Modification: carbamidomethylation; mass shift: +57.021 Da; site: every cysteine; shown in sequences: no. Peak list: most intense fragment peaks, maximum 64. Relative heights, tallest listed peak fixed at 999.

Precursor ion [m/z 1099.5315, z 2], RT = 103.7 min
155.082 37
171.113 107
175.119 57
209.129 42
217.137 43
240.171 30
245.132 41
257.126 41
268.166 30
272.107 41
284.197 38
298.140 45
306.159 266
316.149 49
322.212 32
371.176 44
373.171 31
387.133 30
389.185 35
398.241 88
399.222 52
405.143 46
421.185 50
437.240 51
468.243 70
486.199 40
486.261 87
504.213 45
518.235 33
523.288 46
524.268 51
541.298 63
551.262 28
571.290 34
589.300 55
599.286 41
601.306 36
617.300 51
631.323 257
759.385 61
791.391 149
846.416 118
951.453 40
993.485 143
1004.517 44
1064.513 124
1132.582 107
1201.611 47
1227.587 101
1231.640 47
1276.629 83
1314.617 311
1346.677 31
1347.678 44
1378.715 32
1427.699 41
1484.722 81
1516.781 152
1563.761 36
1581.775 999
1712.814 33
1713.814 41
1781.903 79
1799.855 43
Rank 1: AVLDSMPGISYAFSQPIDMR
Confidence: confident, 99%
Not ruled out: none close
PTMs: none
Molecular formula: C97H152N24O30S2
Calculated mass: 2197.0548 Da
Bond coverage: 17 of 19
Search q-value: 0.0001
Observed mass: 2197.048 Da
Fragment assignments:
ion	m/z
int PG	155.082
b2	171.113
y1	175.119
int PGI	268.166
b3	284.197
int LDS-H2O	298.140
y2	306.159
int LDS	316.149
b4	399.222
y3	421.185
b5-H2O	468.243
b5	486.261
a6	589.300
b6-H2O	599.286
b6	617.300
y5	631.323
y6	759.385
y14++	791.391
y7	846.416
y8	993.485
y9	1064.513
y10	1227.587
y11	1314.617
y12	1427.699
y13	1484.722
y14-H2O	1563.761
y14	1581.775
y15	1712.814
y15 isotope	1713.814
y16	1799.855

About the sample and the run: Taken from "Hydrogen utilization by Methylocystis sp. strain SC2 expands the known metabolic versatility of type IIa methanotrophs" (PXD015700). The biological material was derived from Methylocystis hydrogenophila. Conditions of this sample: strain: SC2; material: cells. Digest: trypsin. Recorded on Q Exactive.